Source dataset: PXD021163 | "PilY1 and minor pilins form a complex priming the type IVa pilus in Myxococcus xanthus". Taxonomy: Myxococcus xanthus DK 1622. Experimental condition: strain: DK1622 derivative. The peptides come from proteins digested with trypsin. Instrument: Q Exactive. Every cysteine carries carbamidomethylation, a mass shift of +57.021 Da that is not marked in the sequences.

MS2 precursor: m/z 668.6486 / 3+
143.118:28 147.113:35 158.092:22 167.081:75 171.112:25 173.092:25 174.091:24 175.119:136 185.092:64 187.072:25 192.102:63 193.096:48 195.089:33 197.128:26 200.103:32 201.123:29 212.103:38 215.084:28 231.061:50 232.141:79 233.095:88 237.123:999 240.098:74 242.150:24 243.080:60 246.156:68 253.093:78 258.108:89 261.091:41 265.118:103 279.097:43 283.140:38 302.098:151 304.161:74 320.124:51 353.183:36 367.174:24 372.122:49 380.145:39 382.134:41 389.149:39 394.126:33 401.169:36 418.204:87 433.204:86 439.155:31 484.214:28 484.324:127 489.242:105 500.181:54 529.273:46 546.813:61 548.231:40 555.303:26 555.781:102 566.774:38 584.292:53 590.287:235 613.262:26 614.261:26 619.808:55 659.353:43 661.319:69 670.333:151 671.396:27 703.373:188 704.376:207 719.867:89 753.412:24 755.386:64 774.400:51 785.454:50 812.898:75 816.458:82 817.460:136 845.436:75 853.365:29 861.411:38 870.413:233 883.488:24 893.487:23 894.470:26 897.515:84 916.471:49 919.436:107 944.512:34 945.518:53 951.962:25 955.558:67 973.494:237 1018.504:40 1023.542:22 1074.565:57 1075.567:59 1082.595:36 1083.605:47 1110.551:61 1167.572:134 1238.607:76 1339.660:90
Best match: TYDDAVTAGHGAALLDEER (99%)
Chemical formula: C84H130N24O33
Precursor error: +0.4 ppm
Cleavages seen: 17 of 18
Protein match: von Willebrand factor type A domain protein (MXAN_0776, Q1DE81)
Precursor neutral mass: 2002.924 Da
Fragment assignments:
y1 175.119
y2 304.161
y3 433.204
y4 548.231
y5 661.319
y6 774.400
y7 845.436
y8 916.471
y9 973.494
y10 1110.551
y10++ 555.781
y11 1167.572
y11++ 584.292
y12 1238.607
y12++ 619.808
y13 1339.660
y13++ 670.333
y14++ 719.867
y15++ 755.386
y16++ 812.898
y17++ 870.413
b2 265.118
b3 380.145
y1-NH3 158.092
y17-H2O++ 861.411
a2 237.123
AV-CO internal 143.118
AV internal 171.112
TA internal 173.092
DA internal 187.072
GH internal 195.089
GAA internal 200.103
VT internal 201.123
DD internal 231.061
YD internal 279.097
DDA internal 302.098
TAGH internal 367.174
YDD internal 394.126
DDAV internal 401.169
Likely co-fragmented peptide: EMEQLLTAGEGR (2+), giving y2 232.141, b2 261.091, y4 418.204, y5 489.242, y6 590.287, y7 703.373, y8 816.458, y9 944.512